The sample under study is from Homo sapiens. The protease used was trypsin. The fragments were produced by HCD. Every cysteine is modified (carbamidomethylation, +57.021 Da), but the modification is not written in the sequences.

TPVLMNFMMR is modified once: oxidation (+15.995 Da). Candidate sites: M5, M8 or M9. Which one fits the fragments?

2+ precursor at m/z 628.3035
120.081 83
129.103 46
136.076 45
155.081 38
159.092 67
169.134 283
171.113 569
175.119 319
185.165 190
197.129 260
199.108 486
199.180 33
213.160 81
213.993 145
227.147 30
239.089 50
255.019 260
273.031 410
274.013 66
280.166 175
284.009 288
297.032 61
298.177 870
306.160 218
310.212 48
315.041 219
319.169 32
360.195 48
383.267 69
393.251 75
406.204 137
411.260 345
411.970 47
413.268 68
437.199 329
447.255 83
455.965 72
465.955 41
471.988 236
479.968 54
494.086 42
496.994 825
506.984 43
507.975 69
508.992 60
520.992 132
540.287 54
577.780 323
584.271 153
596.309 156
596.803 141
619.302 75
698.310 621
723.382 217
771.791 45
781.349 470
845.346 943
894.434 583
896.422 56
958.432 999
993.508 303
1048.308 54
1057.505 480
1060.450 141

Ion evidence (y3 at 437.199, y4 at 584.271 and y5 at 698.310) fits M5, not M8. It is M5, and not M9, that fits y2 at 306.160, y3 at 437.199 and y5 at 698.310. Site assignment: M5 (TPVLM(ox)NFMMR).

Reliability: confident
Labelled peaks: 120.081 (immonium F) | 169.134 (PV-CO internal) | 171.113 (a2) | 175.119 (y1) | 185.165 (VL-CO internal) | 197.129 (PV internal) | 199.108 (b2) | 213.160 (VL internal) | 280.166 (b3-H2O) | 298.177 (b3) | 306.160 (y2) | 310.212 (PVL internal) | 360.195 (VLM(ox) internal) | 383.267 (a4) | 393.251 (b4-H2O) | 411.260 (b4) | 437.199 (y3) | 540.287 (b5-H2O) | 577.780 (y9(2+)) | 584.271 (y4) | 596.309 (precursor-CH4SO(2+)) | 619.302 (precursor-H2O(2+)) | 698.310 (y5) | 781.349 (y6-CH4SO) | 845.346 (y6) | 894.434 (y7-CH4SO) | 958.432 (y7) | 993.508 (y8-CH4SO) | 1057.505 (y8)